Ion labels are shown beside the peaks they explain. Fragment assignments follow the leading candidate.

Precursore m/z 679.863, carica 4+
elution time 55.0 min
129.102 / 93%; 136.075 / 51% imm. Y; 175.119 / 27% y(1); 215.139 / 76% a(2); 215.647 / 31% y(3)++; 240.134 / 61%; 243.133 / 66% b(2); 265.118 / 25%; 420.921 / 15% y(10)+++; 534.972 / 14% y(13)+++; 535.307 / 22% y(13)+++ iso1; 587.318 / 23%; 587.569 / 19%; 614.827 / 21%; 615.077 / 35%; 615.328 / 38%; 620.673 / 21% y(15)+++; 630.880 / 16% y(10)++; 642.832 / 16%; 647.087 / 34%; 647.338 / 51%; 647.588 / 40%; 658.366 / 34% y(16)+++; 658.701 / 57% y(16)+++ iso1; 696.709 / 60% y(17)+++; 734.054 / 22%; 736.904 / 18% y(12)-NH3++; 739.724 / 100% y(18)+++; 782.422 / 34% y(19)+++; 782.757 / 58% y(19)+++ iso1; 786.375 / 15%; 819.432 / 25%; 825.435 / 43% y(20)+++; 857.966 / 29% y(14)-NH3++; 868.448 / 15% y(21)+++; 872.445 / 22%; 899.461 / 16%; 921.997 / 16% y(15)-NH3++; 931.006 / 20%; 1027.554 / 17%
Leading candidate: LQ(deam)EKEDLQELNDRLAVYIDRVR
Estimated confidence: 95%
Other contenders: none close
Modified residues: deamidation on Q2
Calculated mass: 2715.4192 Da
Explained intensity: 58%
Cleavages seen: 11 of 21
Protein match: Prelamin-A/C (LMNA, P02545)
Protein positions: 29-50
Residues the ladder does not order: Q8-E9, L10-D12, R13-D19, R20-V21

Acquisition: organism=Homo sapiens. Sample details: clinical group: histologically normal; time: fetal; material: testis; extract: basic reversed-phase peptide fractionation; method: basic reversed-phase fractionation, LTQ Orbitrap Elite; fraction: 06. Proteins were proteolysed with trypsin. The spectra were recorded with HCD fragmentation.